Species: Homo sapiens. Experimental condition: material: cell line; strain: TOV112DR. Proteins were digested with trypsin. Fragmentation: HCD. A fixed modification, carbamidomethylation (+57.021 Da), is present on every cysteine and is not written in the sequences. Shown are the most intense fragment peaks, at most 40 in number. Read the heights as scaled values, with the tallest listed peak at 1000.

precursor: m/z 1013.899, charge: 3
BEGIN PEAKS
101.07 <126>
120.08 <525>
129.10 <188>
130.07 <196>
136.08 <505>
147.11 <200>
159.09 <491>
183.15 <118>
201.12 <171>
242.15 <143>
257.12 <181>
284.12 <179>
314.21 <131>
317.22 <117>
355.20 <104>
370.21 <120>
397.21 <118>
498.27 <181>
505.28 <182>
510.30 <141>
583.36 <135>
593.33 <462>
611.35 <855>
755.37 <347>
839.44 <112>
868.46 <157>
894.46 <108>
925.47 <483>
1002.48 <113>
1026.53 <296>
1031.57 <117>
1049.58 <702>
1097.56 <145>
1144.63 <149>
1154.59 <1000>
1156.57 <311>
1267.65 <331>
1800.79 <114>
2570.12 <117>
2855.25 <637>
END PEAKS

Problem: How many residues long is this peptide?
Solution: Residue count: 29.

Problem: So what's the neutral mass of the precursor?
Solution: Neutral mass: 3038.675 Da; formula: (m/z − 1.00728) × 3.

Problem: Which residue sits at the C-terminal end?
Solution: Lysine, written K.

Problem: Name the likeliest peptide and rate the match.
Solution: LQQQLPMPIPGELLTLIGATGISYGMGLK
Match probability: 99%

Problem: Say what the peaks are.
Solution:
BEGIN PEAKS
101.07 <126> imm. Q
120.08 <525> unassigned
129.10 <188> y1-H2O
130.07 <196> unassigned
136.08 <505> imm. Y
147.11 <200> y1
159.09 <491> unassigned
183.15 <118> unassigned
201.12 <171> internal-IS
242.15 <143> b2
257.12 <181> internal-QQ
284.12 <179> internal-PGE
314.21 <131> unassigned
317.22 <117> y3
355.20 <104> unassigned
370.21 <120> b3
397.21 <118> internal-IPGE
498.27 <181> b4
505.28 <182> y5
510.30 <141> unassigned
583.36 <135> a5
593.33 <462> b5-H2O
611.35 <855> b5
755.37 <347> y7
839.44 <112> b7
868.46 <157> y8
894.46 <108> unassigned
925.47 <483> y9
1002.48 <113> unassigned
1026.53 <296> y10
1031.57 <117> b9-H2O
1049.58 <702> b9
1097.56 <145> y11
1144.63 <149> unassigned
1154.59 <1000> y12
1156.57 <311> unassigned
1267.65 <331> y13
1800.79 <114> unassigned
2570.12 <117> unassigned
2855.25 <637> unassigned
END PEAKS

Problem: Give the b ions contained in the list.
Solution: b2, b3, b4, b5, b7 and b9.

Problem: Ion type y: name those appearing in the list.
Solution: y1, y3, y5, y7, y8, y9, y10, y11, y12 and y13.

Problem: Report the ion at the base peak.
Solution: That's y12 at m/z 1154.59, in other words the last 12 residues (GATGISYGMGLK), charge 1+.

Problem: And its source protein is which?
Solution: Solute carrier family 26 member 6 (SLC26A6, Q9BXS9), residues 287 to 315.